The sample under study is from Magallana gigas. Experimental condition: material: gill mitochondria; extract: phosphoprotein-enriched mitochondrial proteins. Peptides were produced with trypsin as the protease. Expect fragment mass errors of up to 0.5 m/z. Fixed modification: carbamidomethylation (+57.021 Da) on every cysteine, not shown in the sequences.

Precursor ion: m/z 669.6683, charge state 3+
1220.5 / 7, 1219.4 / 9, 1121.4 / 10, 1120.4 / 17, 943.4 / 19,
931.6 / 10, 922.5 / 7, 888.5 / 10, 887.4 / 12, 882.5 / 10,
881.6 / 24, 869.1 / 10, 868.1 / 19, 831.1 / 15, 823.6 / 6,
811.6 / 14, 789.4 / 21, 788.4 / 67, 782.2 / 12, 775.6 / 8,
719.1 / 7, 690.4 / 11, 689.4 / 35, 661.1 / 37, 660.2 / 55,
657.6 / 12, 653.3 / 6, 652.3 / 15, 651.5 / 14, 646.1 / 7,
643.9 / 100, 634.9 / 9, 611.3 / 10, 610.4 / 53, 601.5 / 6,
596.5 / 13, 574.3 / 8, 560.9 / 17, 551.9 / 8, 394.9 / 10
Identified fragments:
394.9  y7^2+
551.9  b9-H2O^2+
560.9  b9^2+
574.3  y5
601.5  b10-H2O^2+
610.4  b10^2+
660.2  b11^2+
689.4  y6
690.4  y6 isotope
788.4  y7
789.4  y7 isotope
823.6  y14^2+
831.1  b14^2+
881.6  b15^2+
887.4  y8
1120.4  b9
1121.4  b9 isotope
1219.4  b10
1220.5  b10 isotope
Peptide call: FVDHIFDDMVVDQVTVK
Certainty: 0.90
Mods: none; Calculated mass: 2005.9819 Da; Share of listed intensity explained: 53%; Precursor neutral mass: 2005.983 Da; Stretches of unproven order: F1-D3, H4-M9, Q13-V14, V16-K17